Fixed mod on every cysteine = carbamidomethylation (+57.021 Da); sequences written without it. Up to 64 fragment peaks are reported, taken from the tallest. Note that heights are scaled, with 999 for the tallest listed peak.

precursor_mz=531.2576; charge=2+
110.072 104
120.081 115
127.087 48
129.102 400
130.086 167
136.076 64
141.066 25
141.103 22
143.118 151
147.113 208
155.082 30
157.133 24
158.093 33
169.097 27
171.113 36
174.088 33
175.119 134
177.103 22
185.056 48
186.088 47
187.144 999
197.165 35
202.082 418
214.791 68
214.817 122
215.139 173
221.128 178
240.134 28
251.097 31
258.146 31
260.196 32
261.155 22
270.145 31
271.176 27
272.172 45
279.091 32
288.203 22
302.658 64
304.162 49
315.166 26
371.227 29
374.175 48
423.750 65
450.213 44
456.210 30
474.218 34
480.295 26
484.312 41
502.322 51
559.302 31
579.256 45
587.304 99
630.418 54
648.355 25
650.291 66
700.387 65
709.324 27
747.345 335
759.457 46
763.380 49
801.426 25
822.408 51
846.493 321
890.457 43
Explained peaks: y1-NH3 = 158.093; a2 = 174.088; y1 = 175.119; b2-NH3 = 185.056; b2 = 202.082; b3 = 315.166; y7^2 = 374.175; y4 = 450.213; y5 = 579.256; y6 = 650.291; y7 = 747.345
Best hit: SNLPAEAM(ox)GR
Match confidence: fair
Other contenders: SNLPAESMGR [speculative]
The fragments do not clearly separate these candidates.
Measured neutral mass: 1060.501 Da

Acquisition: Material from Brachypodium distachyon was analysed. Conditions of this sample: material: leaf; health: healthy; extract: co-immunoprecipitation eluate, in-gel trypsin digest. Digested with trypsin. Fragment spectra were generated by HCD and measured on Q Exactive HF.